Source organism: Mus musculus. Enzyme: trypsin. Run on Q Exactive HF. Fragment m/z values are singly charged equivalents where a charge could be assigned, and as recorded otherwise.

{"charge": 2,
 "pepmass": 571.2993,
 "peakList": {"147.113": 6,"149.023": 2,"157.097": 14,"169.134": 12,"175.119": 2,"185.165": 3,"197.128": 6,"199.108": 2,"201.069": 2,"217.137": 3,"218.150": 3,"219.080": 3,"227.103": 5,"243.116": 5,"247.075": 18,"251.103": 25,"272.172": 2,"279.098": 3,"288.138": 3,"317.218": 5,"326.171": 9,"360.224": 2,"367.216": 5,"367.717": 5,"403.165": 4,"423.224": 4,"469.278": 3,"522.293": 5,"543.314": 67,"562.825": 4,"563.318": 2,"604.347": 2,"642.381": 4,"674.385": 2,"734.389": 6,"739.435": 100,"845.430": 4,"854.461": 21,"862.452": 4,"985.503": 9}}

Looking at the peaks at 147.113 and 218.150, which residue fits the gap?
Observed difference: 71.037. Matching residue: alanine (A). Residue mass: 71.037.

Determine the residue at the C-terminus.
Lysine, written K.

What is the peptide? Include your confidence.
GVMDPVPEVAK
Posterior probability: 99%

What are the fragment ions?
147.113 y1, 157.097 b2, 169.134 internal PV-CO, 197.128 internal PV, 199.108 internal PE-CO, 218.150 y2, 219.080 internal MD-CO, 227.103 internal PE, 247.075 internal MD, 288.138 b3, 317.218 y3, 326.171 internal VPE, 403.165 b4, 423.224 internal PVPE, 522.293 internal PVPEV, 543.314 y5, 642.381 y6, 739.435 y7, 854.461 y8, 985.503 y9

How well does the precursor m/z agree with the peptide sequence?
Calculated m/z 571.2997 implies an error of -0.7 ppm.

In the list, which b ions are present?
b2, b3 and b4.